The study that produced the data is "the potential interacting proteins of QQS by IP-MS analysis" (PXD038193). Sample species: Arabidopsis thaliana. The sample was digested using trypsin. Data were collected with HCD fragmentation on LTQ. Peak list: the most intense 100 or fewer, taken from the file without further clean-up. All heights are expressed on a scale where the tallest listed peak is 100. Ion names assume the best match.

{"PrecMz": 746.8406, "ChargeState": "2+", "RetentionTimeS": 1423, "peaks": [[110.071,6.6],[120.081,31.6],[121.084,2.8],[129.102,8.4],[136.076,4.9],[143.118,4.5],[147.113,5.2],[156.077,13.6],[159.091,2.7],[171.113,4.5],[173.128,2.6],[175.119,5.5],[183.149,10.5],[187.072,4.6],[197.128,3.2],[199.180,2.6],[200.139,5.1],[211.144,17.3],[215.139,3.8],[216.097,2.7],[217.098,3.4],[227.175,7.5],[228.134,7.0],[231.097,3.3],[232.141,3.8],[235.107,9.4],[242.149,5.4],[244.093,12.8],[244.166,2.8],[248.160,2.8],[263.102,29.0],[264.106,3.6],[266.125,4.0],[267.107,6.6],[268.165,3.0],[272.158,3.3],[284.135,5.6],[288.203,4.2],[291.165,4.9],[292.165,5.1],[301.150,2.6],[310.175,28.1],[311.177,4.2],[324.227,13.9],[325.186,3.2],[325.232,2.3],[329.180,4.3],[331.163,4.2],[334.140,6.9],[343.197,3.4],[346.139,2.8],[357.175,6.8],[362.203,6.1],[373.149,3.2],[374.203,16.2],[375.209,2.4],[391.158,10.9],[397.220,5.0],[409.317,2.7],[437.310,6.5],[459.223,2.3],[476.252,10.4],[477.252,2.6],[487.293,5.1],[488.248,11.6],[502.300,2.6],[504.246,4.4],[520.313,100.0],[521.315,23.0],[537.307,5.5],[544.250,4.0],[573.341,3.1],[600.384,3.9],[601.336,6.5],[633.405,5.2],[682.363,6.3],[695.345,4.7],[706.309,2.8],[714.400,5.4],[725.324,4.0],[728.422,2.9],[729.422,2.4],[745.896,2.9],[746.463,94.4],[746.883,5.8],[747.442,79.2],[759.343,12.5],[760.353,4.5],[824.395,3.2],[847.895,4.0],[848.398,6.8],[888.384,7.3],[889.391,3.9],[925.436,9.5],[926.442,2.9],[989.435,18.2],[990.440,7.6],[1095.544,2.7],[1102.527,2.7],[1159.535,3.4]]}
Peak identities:
156.077,y1 +H
284.135,y2 +Q
397.220,y3 +I
544.250,y4 +M[Oxidation]
759.343,y6 +SQ
888.384,y7 +E
989.435,y8 +T
1102.527,y9 +L
1159.535,y10 +G
263.102,b2 +FD
334.140,b3 +A
391.158,b4 +G
504.246,b5 +L
266.125,y2-H2O
267.107,y2-NH3
695.345,y6-CH4SO
925.436,y8-CH4SO
1095.544,y10-CH4SO
373.149,b4-H2O
235.107,a2
476.252,a5
242.149,internal AGL
244.093,internal DAG
272.158,internal GLT
343.197,internal AGLT
357.175,internal DAGL
110.071,H immonium
120.081,F immonium
121.084,F immonium 13C
264.106,b2 13C
477.252,a5 13C
760.353,y6 13C
889.391,y7 13C
926.442,y8-CH4SO 13C
990.440,y8 13C
Peptide candidates:
- FDAGLTESQM[Oxidation]IQH [near certain]
PTMs: oxidation on M10; Elemental formula: C63H97N17O23S; Theoretical neutral mass: 1491.6664 Da; Mass error: +0.2 ppm; Cleavage: one end was not made by the enzyme; Residues whose order the peaks leave open: F1-D2, S8-Q9